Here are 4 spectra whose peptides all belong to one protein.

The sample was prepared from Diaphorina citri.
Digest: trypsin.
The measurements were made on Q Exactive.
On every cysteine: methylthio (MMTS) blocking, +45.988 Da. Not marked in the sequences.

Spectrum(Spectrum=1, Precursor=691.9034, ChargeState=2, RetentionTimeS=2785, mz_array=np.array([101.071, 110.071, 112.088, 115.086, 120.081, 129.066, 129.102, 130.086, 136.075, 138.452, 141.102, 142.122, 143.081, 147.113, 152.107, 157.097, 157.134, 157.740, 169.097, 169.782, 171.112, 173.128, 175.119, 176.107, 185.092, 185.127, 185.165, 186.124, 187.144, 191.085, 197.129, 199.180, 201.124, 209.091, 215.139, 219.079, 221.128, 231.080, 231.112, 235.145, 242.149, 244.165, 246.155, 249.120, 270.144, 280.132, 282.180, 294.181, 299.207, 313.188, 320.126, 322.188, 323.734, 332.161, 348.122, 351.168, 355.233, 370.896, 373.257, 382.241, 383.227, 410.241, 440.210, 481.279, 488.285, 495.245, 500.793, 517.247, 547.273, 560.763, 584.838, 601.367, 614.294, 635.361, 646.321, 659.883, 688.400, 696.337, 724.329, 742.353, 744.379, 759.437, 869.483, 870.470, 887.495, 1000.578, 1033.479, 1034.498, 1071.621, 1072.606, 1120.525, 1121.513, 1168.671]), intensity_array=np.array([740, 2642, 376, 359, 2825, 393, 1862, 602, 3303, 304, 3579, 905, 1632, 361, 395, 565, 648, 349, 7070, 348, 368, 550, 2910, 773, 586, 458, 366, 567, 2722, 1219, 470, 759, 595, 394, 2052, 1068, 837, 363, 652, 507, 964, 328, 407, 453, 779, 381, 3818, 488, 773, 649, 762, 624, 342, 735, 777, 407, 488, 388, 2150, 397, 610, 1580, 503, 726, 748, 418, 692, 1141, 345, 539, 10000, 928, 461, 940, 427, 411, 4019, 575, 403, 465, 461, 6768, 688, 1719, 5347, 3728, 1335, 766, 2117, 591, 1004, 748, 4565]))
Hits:
1. ITPALQASIDVVR: 99%
What each peak is: y1 = 175.119 | y3 = 373.257 | y4 = 488.285 | y5 = 601.367 | y6 = 688.400 | y7 = 759.437 | y8 = 887.495 | y9 = 1000.578 | y9^2+ = 500.793 | y10 = 1071.621 | y11 = 1168.671 | y11^2+ = 584.838 | y12^2+ = 635.361 | b2 = 215.139 | b4 = 383.227 | y8-18 = 869.483 | y8-17 = 870.470 | b2-18 = 197.129 | b3-18 = 294.181 | a2 = 187.144 | a4 = 355.233 | int PA-28 = 141.102 | int AL-28 = 157.134 | int PA = 169.097 | int SI-28 = 173.128 | int AL = 185.127 | int SI = 201.124 | int LQ = 242.149 | int TPA = 270.144 | int PAL = 282.180 | int ALQ = 313.188 | int PALQ = 410.241 | int PALQA = 481.279 | Imm-Q = 101.071 | Imm-R-17 = 112.088

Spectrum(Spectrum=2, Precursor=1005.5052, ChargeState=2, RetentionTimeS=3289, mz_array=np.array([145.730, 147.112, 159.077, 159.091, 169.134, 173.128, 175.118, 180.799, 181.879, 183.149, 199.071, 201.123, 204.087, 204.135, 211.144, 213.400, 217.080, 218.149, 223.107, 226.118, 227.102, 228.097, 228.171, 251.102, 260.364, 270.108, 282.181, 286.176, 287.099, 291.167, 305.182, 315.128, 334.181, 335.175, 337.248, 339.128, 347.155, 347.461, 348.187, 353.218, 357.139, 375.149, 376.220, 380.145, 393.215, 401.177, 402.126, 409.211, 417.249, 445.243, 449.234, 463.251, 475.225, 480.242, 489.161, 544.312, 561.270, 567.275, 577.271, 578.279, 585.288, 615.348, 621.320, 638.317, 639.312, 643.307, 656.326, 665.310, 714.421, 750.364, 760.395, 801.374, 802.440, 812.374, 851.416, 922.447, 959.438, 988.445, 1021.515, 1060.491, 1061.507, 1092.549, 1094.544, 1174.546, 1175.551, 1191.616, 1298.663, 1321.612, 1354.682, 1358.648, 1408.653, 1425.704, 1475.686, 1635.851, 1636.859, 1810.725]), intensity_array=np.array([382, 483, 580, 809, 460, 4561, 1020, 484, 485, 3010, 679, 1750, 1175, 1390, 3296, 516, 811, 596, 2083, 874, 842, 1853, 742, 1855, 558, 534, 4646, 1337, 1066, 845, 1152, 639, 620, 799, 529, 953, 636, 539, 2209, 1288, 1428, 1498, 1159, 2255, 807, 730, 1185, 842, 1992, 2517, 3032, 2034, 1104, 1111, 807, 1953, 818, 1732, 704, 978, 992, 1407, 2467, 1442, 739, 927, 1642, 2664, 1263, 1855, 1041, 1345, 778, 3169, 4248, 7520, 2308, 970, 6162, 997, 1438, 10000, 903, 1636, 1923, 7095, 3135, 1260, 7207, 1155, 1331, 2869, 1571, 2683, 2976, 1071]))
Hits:
1. ASSEPLAYVAVATESASASAK: 99%
What each peak is: y1 = 147.112 | y2 = 218.149 | y3 = 305.182 | y4 = 376.220 | y5 = 463.251 | y7 = 621.320 | y8 = 750.364 | y9 = 851.416 | y10 = 922.447 | y11 = 1021.515 | y12 = 1092.549 | y13 = 1191.616 | y14 = 1354.682 | y15 = 1425.704 | y17 = 1635.851 | b2 = 159.077 | b4 = 375.149 | b6 = 585.288 | b7 = 656.326 | y2-17 = 201.123 | y5-18 = 445.243 | b3-18 = 228.097 | b4-18 = 357.139 | b6-18 = 567.275 | b7-18 = 638.317 | b8-18 = 801.374 | a4 = 347.155 | int PL-28 = 183.149 | int SE-18 = 199.071 | int PL = 211.144 | int SE = 217.080 | int EP = 227.102 | int PLA = 282.181 | int PLAYV = 544.312 | int PLAYVA = 615.348 | y17 M+1 = 1636.859

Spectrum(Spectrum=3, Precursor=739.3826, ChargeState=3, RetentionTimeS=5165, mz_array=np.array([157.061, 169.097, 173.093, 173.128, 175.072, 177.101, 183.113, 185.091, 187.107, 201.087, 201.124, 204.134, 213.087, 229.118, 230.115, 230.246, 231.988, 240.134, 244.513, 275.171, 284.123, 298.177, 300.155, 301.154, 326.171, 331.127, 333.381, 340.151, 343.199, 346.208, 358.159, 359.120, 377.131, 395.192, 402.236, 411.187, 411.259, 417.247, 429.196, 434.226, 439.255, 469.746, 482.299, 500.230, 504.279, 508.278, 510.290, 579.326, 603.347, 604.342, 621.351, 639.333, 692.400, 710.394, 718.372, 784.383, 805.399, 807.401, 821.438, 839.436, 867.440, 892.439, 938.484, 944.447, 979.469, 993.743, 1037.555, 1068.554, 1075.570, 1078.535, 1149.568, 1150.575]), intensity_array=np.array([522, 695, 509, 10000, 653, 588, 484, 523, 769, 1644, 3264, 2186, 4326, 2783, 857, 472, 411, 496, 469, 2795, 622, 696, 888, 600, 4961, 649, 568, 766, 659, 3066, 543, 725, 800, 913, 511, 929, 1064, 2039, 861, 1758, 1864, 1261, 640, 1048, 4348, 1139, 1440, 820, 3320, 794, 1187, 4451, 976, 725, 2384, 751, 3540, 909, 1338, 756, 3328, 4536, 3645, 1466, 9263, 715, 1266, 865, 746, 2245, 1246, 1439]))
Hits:
1. SLPDLLAEVEAVSSSDVSAAAGK: 99%
What each peak is: y2 = 204.134 | y3 = 275.171 | y4 = 346.208 | y5 = 417.247 | y6 = 504.279 | y7 = 603.347 | y8 = 718.372 | y9 = 805.399 | y10 = 892.439 | y11 = 979.469 | y12 = 1078.535 | y13 = 1149.568 | b2 = 201.124 | b3 = 298.177 | y2-17 = 187.107 | b2-18 = 183.113 | b4-18 = 395.192 | b5-18 = 508.278 | b6-18 = 621.351 | b7-18 = 692.400 | b8-18 = 821.438 | a2 = 173.128 | int SS-18 = 157.061 | int AE-28 = 173.093 | int SS = 175.072 | int PD-28 = 185.091 | int AE = 201.087 | int PD = 213.087 | int DL = 229.118 | int SAA = 230.115 | int AEV = 300.155 | int LPD = 326.171 | int EVE-18 = 340.151 | int EVE = 358.159 | int SSSD = 377.131 | int AEVE = 429.196 | int LPDL = 439.255 | int PDLLA = 510.290 | int PDLLAE = 639.333 | y13 M+1 = 1150.575

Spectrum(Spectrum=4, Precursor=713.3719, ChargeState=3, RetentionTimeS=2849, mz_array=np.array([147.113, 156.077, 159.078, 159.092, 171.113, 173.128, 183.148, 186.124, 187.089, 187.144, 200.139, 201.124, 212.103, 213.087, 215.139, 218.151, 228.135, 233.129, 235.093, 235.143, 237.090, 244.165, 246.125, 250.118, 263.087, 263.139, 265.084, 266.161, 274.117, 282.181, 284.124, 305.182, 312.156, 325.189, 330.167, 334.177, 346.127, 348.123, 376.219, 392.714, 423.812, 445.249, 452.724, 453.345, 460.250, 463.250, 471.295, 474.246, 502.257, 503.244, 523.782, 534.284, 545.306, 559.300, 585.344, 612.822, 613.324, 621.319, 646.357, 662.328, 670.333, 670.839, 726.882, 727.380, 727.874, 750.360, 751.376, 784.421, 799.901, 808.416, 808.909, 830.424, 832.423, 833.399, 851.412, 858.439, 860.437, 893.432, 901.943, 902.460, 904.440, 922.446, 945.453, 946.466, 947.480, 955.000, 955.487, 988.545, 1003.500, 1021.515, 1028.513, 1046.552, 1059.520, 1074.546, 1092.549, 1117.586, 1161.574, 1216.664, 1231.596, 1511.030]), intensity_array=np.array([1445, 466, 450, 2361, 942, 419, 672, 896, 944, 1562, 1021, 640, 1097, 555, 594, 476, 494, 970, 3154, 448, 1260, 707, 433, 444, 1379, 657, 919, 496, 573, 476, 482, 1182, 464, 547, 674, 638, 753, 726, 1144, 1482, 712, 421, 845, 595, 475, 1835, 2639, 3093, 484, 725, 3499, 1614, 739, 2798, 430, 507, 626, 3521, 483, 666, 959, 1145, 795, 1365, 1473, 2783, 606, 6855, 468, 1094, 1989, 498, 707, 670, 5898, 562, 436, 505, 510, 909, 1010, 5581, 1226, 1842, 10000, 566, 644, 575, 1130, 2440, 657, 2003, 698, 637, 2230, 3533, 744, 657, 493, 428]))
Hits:
1. KASSEPLAYVAVATESASASAK: 99%
What each peak is: y1 = 147.113 | y2 = 218.151 | y3 = 305.182 | y4 = 376.219 | y5 = 463.250 | y6 = 534.284 | y7 = 621.319 | y8 = 750.360 | y9 = 851.412 | y10 = 922.446 | y11 = 1021.515 | y12 = 1092.549 | b2 = 200.139 | b5 = 503.244 | b8 = 784.421 | b8^2+ = 392.714 | b9 = 947.480 | b9^2+ = 474.246 | b10 = 1046.552 | b10^2+ = 523.782 | b11 = 1117.586 | b11^2+ = 559.300 | b12 = 1216.664 | y2-17 = 201.124 | y9-18 = 833.399 | y10-18 = 904.440 | y10-18^2+ = 452.724 | y11-18 = 1003.500 | y11-18^2+ = 502.257 | y12-18 = 1074.546 | int AS = 159.078 | int VA = 171.113 | int YV-28 = 235.143 | int YV = 263.139 | int PLA = 282.181 | int AYV = 334.177

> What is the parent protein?
Cytochrome b-c1 complex subunit 2, mitochondrial (LOC103510564, A0A3Q0J125).

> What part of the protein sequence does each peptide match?
KASSEPLAYVAVATESASASAK (208-229), ASSEPLAYVAVATESASASAK (209-229), ITPALQASIDVVR (280-292), SLPDLLAEVEAVSSSDVSAAAGK (338-360).

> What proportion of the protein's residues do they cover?
58 of 385 residues covered (15%).